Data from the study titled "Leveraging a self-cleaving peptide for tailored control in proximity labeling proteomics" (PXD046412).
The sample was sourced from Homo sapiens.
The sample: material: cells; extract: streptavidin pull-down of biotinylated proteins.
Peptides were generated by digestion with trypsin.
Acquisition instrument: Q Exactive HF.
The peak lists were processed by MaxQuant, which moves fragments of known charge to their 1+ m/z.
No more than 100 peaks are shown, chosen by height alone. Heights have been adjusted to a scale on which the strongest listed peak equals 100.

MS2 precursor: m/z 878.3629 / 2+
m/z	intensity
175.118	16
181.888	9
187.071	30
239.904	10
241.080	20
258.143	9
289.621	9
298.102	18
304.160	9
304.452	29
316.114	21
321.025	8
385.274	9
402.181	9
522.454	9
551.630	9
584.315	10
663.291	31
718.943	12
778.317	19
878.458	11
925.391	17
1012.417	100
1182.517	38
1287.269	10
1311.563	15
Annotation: y1 +R (175.118), y2 +E (304.160), y5 +TEE (663.291), y6 +D (778.317), y7 +F (925.391), y8 +S (1012.417), y10 +GI (1182.517), y11 +E (1311.563), b3 +EEG (316.114), b2-H2O (241.080), b3-H2O (298.102), EG internal (187.071), GIS internal (258.143)
Putative peptide: EEGEEGISFDTEEER (almost certain, 99%)
Molecular formula: C71H106N18O34 | Monoisotopic mass: 1754.7119 Da | Precursor mass error: -0.4 ppm | Share of listed intensity explained: 70% | Cleavages seen: 9 of 14 | From protein: Pre-mRNA-splicing factor ATP-dependent RNA helicase PRP16 (DHX38, Q92620) | Position in protein: 298-312 | Organism: Homo sapiens